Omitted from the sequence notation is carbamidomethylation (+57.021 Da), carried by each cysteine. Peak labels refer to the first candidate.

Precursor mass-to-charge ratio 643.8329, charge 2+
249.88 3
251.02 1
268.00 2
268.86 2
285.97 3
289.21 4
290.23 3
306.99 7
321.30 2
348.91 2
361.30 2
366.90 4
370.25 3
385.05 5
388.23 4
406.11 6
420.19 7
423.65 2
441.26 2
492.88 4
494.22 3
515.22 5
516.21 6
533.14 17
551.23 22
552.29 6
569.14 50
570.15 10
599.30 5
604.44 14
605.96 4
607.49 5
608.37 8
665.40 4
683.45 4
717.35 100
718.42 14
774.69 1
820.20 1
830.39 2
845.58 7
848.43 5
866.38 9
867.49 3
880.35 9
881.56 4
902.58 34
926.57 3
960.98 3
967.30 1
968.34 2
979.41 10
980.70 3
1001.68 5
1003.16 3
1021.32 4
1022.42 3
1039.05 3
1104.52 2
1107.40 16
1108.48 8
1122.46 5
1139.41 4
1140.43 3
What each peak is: 361.30 y3+ +ITK; 604.44 y5+ +DQ; 717.35 y6+ +I; 845.58 y7+ +Q; 902.58 y8+ +G; 1001.68 y9+ +V; 683.45 b6+; 926.57 b8+ +DQ; 665.40 b6-H2O+; 718.42 y6+ isotope
Peptide matches:
1. (ac)-ENVGQIDQITK, more likely than not, 75%
Neutral mass: 1285.651 Da

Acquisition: The sample derives from Bacillus subtilis subsp. subtilis str. 168. Sample conditions: strain: 168; material: cells; medium: LB; extract: anti-FLAG affinity pull-down, in-gel tryptic digest. Peptides were generated by digestion with trypsin. MS/MS acquired on Q Exactive Plus. Low-resolution MS/MS; allow 0.5 m/z on fragment masses.